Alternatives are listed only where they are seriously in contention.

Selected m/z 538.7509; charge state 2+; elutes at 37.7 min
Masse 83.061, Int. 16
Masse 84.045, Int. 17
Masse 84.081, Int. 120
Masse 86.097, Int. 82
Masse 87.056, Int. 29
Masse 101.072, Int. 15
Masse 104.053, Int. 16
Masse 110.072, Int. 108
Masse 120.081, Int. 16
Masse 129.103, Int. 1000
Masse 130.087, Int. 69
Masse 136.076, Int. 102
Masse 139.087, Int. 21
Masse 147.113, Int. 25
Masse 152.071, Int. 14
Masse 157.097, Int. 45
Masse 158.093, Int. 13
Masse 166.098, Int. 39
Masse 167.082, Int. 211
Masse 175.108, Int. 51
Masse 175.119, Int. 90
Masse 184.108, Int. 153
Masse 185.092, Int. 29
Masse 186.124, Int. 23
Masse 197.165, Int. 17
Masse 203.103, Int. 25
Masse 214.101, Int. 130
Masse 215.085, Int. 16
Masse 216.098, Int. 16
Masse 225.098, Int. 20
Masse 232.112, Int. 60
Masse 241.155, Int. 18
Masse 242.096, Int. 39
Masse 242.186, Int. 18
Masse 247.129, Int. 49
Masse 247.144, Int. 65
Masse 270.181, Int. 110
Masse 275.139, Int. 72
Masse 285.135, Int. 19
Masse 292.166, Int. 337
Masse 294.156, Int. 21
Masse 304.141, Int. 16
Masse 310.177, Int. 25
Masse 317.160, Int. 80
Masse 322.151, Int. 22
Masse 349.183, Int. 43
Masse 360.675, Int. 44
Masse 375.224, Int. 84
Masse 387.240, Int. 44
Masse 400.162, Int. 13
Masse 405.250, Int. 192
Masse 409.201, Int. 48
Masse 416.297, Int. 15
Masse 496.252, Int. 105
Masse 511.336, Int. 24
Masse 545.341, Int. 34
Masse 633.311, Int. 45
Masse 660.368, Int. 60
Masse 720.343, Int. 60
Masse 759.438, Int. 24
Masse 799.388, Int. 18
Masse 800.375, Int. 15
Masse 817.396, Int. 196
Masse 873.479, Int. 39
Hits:
1. QMPSHFSSR [99%]
Elemental formula: C45H69N15O14S
Mass error: +0.3 ppm
Matched intensity: 23%
Bonds covered: 6 of 8
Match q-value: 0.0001
Order not fixed by the main ion series: Q1-M2
Peaks accounted for:
84.045  imm. Q-NH3
101.072  a1
104.053  imm. M
110.072  imm. H
120.081  imm. F
158.093  y1-NH3
175.119  y1
232.112  a2
242.096  b2-H2O
304.141  internal PSH-H2O
317.160  y5(2+)
322.151  internal PSH
349.183  y3
360.675  y6(2+)
409.201  y7(2+)
496.252  y4
633.311  y5
720.343  y6
799.388  y7-H2O
800.375  y7-NH3
817.396  y7

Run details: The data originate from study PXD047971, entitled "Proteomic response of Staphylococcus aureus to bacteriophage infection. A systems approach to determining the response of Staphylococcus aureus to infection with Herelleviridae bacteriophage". Origin (species): Staphylococcus aureus. Recorded for this sample: strain: SA191REV (sequence type 239); material: cells; medium: LB. Digested with trypsin. Spectra from Q Exactive HF.